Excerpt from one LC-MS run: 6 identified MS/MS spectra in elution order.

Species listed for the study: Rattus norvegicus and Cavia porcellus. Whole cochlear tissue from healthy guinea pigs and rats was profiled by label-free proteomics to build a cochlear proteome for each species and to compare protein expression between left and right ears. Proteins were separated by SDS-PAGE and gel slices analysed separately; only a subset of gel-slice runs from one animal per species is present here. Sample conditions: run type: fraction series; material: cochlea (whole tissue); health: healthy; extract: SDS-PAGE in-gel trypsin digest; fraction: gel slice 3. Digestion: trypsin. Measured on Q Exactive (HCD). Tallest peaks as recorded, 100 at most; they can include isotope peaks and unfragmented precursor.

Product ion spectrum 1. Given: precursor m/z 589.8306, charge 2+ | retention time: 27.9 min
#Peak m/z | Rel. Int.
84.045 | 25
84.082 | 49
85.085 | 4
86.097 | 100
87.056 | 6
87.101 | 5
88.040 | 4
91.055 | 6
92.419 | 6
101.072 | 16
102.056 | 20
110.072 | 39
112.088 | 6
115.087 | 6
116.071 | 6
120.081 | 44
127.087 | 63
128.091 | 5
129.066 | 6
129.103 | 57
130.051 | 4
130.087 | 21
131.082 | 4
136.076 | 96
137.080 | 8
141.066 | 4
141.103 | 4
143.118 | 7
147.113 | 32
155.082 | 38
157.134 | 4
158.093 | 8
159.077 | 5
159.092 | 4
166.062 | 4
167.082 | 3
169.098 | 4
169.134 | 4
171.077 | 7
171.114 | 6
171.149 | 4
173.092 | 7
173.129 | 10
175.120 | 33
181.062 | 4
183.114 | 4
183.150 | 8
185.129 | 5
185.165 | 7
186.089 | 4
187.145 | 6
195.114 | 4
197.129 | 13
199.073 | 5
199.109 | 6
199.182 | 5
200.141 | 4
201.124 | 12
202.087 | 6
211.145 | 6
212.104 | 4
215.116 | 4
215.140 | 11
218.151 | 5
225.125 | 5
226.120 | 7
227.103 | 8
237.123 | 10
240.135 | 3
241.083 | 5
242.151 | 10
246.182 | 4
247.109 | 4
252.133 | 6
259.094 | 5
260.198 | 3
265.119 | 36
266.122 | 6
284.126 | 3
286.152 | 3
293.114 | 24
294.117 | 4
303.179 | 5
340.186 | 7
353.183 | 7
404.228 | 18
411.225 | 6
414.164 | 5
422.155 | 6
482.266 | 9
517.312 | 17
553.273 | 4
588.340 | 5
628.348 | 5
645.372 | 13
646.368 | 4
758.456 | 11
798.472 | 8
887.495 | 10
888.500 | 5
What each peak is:
m/z 84.05: Imm-E-H2O
m/z 84.08: Imm-K-NH3
m/z 85.09: Imm-K-NH3 isotope
m/z 86.10: Imm-L/I
m/z 87.10: Imm-L/I isotope
m/z 102.06: Imm-E
m/z 127.09: a(2)
m/z 128.09: a(2) isotope
m/z 129.10: y(1)-H2O
m/z 130.09: y(1)-NH3
m/z 147.11: y(1)
m/z 155.08: b(2)
m/z 200.14: y(2)-H2O
m/z 201.12: y(2)-NH3
m/z 218.15: y(2)
m/z 242.15: int AAV
m/z 252.13: b(3)
m/z 340.19: int EPI
m/z 411.23: int PIEA
m/z 482.27: int PIEAA
m/z 798.47: y(8)
Potential peptides: {"GPPEPIEAAVAK": "fairly high, 90%"}
Protein's organism: Cavia porcellus
Residues whose order the peaks leave open: G1-P2, P5-V10
Further peaks fit a co-eluting peptide: YEELQITAGR, charge 2, m/z 590.31; its peaks: y(1) 175.12, b(2) 293.11, y(3) 303.18, y(4) 404.23, b(3) 422.16, y(5) 517.31, y(6) 645.37, y(7) 758.46, y(8) 887.50

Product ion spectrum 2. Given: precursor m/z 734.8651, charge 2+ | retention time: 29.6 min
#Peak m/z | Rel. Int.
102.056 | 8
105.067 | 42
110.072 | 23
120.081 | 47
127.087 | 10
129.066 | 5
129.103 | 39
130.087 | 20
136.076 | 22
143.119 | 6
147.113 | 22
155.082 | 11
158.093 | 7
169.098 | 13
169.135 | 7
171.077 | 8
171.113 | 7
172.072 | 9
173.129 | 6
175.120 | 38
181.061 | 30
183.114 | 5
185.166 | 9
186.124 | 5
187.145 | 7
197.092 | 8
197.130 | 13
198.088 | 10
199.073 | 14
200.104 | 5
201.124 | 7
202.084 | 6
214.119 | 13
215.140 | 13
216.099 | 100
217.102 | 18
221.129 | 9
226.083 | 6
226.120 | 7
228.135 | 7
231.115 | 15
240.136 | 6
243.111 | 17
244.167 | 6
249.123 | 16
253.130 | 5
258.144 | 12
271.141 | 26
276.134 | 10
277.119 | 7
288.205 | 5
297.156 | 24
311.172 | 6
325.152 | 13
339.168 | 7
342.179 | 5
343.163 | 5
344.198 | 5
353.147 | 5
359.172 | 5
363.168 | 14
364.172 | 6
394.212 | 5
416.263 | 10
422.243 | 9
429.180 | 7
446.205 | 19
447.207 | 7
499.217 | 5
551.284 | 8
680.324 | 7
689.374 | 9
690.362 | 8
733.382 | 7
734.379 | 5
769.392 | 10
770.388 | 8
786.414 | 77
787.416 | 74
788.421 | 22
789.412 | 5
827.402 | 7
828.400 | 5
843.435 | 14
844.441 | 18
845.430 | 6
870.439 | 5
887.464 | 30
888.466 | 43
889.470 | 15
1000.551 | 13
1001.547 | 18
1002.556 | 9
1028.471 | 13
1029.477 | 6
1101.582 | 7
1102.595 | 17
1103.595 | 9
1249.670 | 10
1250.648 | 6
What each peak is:
m/z 102.06: Imm-E
m/z 120.08: Imm-F
m/z 129.10: y(1)-H2O
m/z 130.09: y(1)-NH3
m/z 147.11: y(1)
m/z 186.12: a(2)
m/z 197.09: b(2)-NH3
m/z 214.12: b(2)
m/z 253.13: b(3)-H2O
m/z 258.14: y(2)-NH3
m/z 271.14: b(3)
m/z 325.15: b(4)-NH3
m/z 342.18: b(4)
m/z 422.24: y(3)
m/z 551.28: y(4)
m/z 680.32: y(5)
m/z 827.40: y(6)
m/z 828.40: y(6) isotope
m/z 1028.47: y(8)
m/z 1029.48: y(8) isotope
Potential peptides: {"VNGAVSNFEEFQK": "high, 99%"}
Protein's organism: Cavia porcellus
Residues whose order the peaks leave open: V1-N2, S6-N7, F11-Q12

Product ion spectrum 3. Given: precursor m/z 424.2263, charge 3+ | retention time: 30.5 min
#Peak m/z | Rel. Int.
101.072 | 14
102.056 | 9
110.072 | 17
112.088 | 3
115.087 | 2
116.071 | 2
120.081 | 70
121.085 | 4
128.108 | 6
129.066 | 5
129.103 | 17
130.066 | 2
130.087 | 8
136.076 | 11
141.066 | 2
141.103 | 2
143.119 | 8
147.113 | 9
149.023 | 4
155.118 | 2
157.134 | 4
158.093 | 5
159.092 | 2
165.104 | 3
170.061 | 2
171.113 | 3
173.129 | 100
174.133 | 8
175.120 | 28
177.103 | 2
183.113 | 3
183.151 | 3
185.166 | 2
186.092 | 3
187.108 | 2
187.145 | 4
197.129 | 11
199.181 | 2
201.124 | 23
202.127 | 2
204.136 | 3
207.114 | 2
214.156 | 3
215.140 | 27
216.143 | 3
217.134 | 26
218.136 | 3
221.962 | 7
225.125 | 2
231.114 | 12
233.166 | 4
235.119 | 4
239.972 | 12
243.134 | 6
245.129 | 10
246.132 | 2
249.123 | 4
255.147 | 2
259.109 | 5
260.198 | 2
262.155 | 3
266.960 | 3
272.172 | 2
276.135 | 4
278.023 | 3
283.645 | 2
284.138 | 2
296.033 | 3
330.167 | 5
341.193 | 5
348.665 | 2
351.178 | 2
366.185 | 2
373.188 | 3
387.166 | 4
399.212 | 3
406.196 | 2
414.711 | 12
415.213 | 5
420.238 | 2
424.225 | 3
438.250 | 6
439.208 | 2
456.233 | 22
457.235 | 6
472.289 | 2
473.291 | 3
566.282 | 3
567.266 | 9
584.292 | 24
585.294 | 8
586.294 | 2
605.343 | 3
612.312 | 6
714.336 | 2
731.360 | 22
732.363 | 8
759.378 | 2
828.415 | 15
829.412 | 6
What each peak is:
m/z 101.07: Imm-Q
m/z 102.06: Imm-E
m/z 110.07: Imm-H
m/z 112.09: Imm-R-NH3
m/z 120.08: Imm-F
m/z 121.09: Imm-F isotope
m/z 158.09: y(1)-NH3
m/z 173.13: a(2)
m/z 174.13: a(2) isotope
m/z 175.12: y(1)
m/z 183.11: b(2)-H2O
m/z 201.12: b(2)
m/z 202.13: b(2) isotope
m/z 215.14: int LE-CO
m/z 216.14: int LE-CO isotope
m/z 217.13: int PF-CO
m/z 218.14: int PF-CO isotope
m/z 225.13: int LE-H2O
m/z 243.13: int LE
m/z 245.13: int PF
m/z 246.13: int PF isotope
m/z 276.14: int FQ
m/z 283.65: y(5)-H2O^2
m/z 284.14: y(5)-NH3^2
m/z 330.17: b(3)
m/z 366.19: y(6)^2
m/z 373.19: int PFQ
m/z 399.21: y(3)
m/z 406.20: y(7)-NH3^2
m/z 414.71: y(7)^2
m/z 415.21: y(7)^2 isotope
m/z 424.23: prec^3
m/z 439.21: y(4)-NH3
m/z 456.23: y(4)
m/z 457.24: y(4) isotope
m/z 566.28: y(5)-H2O
m/z 567.27: y(5)-NH3
m/z 584.29: y(5)
m/z 585.29: y(5) isotope
m/z 586.29: y(5) 2nd isotope
m/z 714.34: y(6)-NH3
m/z 731.36: y(6)
m/z 732.36: y(6) isotope
m/z 828.42: y(7)
m/z 829.41: y(7) isotope
Potential peptides: {"SLELPFQGSHR": "high, 99%"}
Protein's organism: Cavia porcellus
Residues whose order the peaks leave open: S1-L2, S9-H10

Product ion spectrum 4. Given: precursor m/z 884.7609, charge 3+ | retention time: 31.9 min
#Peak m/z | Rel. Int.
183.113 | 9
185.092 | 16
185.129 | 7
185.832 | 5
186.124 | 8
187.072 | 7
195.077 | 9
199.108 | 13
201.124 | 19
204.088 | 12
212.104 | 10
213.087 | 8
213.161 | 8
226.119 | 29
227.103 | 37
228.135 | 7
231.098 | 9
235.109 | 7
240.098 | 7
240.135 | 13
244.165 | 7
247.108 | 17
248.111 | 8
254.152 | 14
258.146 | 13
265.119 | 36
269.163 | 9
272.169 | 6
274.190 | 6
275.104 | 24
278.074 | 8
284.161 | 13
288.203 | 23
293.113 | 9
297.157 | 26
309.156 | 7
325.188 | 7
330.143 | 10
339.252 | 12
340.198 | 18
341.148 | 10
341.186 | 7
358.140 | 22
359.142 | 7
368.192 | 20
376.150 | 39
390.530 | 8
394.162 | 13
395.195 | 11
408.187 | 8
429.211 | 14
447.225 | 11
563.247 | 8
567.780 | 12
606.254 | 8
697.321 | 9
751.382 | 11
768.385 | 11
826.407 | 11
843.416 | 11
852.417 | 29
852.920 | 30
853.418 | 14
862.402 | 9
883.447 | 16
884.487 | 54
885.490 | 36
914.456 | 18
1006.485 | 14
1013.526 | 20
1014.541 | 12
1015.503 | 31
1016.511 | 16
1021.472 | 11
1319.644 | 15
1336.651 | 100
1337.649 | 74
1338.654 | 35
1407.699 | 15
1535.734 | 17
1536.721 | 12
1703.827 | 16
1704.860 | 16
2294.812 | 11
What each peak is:
m/z 226.12: int PAG
m/z 240.14: int AAP
m/z 265.12: a(2)
m/z 275.10: b(2)-H2O
m/z 293.11: b(2)
m/z 297.16: int PAGA
m/z 368.19: int PAGAA
m/z 376.15: b(3)-H2O
m/z 394.16: b(3)
m/z 395.20: int PEPA
m/z 567.78: y(8)-H2O^2
m/z 751.38: y(5)
m/z 768.39: y(13)^2
m/z 843.42: y(15)-H2O^2
m/z 852.42: y(15)^2
m/z 852.92: y(15)^2 isotope
m/z 853.42: y(15)^2 2nd isotope
m/z 914.46: y(6)
m/z 1015.50: y(7)
m/z 1016.51: y(7) isotope
m/z 1021.47: y(18)-NH3^2
m/z 1319.64: y(10)-NH3
m/z 1336.65: y(10)
m/z 1337.65: y(10) isotope
m/z 1338.65: y(10) 2nd isotope
m/z 1407.70: y(11)
m/z 1535.73: y(13)
m/z 1703.83: y(15)
Potential peptides: {"EYTVTEPEPAGAAPSHTYVYQWR": "fairly high, 90%"}
Protein's organism: Cavia porcellus
Residues whose order the peaks leave open: E1-Y2, V4-E8, P9-A10, G11-A12, P14-H16, V19-R23

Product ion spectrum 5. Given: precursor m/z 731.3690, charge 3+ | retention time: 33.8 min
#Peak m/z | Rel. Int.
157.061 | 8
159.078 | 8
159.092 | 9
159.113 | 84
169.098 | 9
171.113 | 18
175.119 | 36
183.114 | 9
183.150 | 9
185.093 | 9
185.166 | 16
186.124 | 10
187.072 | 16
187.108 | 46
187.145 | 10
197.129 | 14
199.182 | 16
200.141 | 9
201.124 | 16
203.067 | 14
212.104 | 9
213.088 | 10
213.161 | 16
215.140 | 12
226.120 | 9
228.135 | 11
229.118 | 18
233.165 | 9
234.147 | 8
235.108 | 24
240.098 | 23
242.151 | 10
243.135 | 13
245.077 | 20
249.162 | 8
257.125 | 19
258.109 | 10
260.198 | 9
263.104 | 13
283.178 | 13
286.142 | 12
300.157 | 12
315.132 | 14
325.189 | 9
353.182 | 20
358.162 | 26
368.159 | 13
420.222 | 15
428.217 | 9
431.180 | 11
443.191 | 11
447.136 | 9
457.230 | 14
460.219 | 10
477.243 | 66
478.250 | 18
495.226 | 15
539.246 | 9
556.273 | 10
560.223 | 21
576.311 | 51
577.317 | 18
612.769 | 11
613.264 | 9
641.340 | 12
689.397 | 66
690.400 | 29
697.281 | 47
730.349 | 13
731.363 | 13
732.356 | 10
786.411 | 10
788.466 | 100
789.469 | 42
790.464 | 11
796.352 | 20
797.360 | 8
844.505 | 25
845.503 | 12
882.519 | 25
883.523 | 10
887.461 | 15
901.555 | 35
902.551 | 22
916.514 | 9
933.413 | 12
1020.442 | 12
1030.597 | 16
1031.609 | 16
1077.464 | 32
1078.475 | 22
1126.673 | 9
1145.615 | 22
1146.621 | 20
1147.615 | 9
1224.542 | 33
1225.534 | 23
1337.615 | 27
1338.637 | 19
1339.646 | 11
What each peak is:
m/z 159.09: y(3)-H2O^2
m/z 159.11: a(2)
m/z 169.10: b(2)-H2O
m/z 187.11: b(2)
m/z 234.15: y(2)
m/z 300.16: int LGE
m/z 315.13: int GEQ
m/z 428.22: int LGEQ
m/z 443.19: int GEQQ
m/z 495.23: y(4)
m/z 539.25: y(10)^2
m/z 612.77: y(11)^2
m/z 613.26: y(11)^2 isotope
m/z 697.28: y(6)
m/z 731.36: prec^3
m/z 796.35: y(7)
m/z 797.36: y(7) isotope
m/z 933.41: y(8)
m/z 1020.44: y(9)
m/z 1077.46: y(10)
m/z 1078.48: y(10) isotope
m/z 1224.54: y(11)
m/z 1225.53: y(11) isotope
m/z 1337.62: y(12)
Potential peptides: {"SVLGEQQILFGSHVSDC[Carbamidomethyl]TSK": "high, 99%"}
Protein's organism: Cavia porcellus
Residues whose order the peaks leave open: S1-V2, L3-I8, S15-D16, C17-T18, S19-K20

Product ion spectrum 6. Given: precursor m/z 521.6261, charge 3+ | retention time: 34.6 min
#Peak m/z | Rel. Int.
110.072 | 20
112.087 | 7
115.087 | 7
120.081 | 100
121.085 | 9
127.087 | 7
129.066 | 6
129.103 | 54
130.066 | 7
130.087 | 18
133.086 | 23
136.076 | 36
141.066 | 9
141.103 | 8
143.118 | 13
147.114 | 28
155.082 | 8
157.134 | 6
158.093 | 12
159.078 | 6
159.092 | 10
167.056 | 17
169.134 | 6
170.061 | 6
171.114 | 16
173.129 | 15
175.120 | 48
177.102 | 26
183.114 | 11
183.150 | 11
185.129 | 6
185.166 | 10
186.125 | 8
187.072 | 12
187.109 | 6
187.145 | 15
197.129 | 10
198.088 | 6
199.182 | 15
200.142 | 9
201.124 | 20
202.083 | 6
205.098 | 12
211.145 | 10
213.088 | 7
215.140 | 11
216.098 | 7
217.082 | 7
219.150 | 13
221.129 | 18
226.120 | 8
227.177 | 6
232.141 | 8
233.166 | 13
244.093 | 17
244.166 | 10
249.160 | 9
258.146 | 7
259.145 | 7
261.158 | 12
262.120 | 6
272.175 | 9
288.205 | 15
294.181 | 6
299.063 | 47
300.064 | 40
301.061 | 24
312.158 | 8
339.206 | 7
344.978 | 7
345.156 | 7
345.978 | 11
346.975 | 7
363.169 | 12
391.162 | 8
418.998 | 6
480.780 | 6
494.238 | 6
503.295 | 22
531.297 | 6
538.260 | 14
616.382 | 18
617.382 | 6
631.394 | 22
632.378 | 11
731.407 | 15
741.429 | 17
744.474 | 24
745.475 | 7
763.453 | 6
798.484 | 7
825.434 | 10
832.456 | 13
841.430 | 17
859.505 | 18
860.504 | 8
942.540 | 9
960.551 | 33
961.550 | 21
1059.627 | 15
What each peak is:
m/z 112.09: Imm-R-NH3
m/z 120.08: Imm-F
m/z 121.09: Imm-F isotope
m/z 129.10: y(1)-H2O
m/z 130.09: y(1)-NH3
m/z 143.12: a(2)
m/z 147.11: y(1)
m/z 171.11: b(2)
m/z 200.14: y(3)-NH3^2
m/z 244.09: int GEG
m/z 391.16: int GEGF
m/z 480.78: y(8)^2
m/z 631.39: y(5)
m/z 744.47: y(6)
m/z 745.48: y(6) isotope
m/z 859.51: y(7)
m/z 860.50: y(7) isotope
m/z 942.54: y(8)-H2O
m/z 960.55: y(8)
m/z 961.55: y(8) isotope
m/z 1059.63: y(9)
Potential peptides: {"IGEGFVTDLSQLRK": "high, 99%"}
Protein's organism: Cavia porcellus
Residues whose order the peaks leave open: I1-G2, E3-F5, S10-R13